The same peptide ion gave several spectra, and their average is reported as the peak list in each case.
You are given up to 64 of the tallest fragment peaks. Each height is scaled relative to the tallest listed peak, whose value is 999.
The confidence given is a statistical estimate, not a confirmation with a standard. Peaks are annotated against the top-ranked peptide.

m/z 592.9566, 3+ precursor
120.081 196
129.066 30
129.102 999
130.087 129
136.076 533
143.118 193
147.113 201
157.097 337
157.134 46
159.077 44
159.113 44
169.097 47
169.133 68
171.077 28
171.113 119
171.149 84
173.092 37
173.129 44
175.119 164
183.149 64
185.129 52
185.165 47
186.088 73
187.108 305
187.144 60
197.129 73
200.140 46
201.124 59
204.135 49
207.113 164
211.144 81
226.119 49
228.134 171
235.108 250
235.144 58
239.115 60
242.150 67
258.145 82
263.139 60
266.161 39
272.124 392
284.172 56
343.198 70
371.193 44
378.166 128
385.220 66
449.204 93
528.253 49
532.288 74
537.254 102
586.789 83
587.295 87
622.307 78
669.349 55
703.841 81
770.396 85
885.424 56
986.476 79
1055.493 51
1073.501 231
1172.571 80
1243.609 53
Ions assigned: 120.081: immonium F, 129.102: a2, 130.087: y1-17, 136.076: immonium Y, 143.118: internal AV-28, 147.113: y1, 157.097: b2, 159.113: internal VS-28, 169.097: internal VS-18, 171.113: internal AV, 187.108: internal VS, 207.113: internal YA-28, 235.108: internal YA, 235.144: internal VY-28, 239.115: internal TH, 258.145: internal AVS, 263.139: internal VY, 266.161: y2-18, 272.124: b3, 284.172: y2, 343.198: a4, 371.193: b4, 378.166: internal DVY, 385.220: y3, 449.204: internal DVYA, 528.253: y9-18(2+), 532.288: y4, 537.254: y9(2+), 586.789: y10(2+), 587.295: y10(2+) isotope, 622.307: y11(2+), 669.349: y5, 703.841: y12(2+), 770.396: y6, 885.424: y7, 986.476: y8, 1055.493: y9-18, 1073.501: y9, 1172.571: y10, 1243.609: y11
Proposed peptides:
1. GVDVYAVSTDTHFTHK (0.99)
Elemental formula: C79H117N21O26
Theoretical neutral mass: 1775.8479 Da
Explained intensity: 80%
Bonds covered: 14 of 15
From protein: Alkyl hydroperoxide reductase C (ahpC, P0AE08)
Position in protein: 65-80

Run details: The sample was obtained from Escherichia coli. Fragmentation technique: HCD.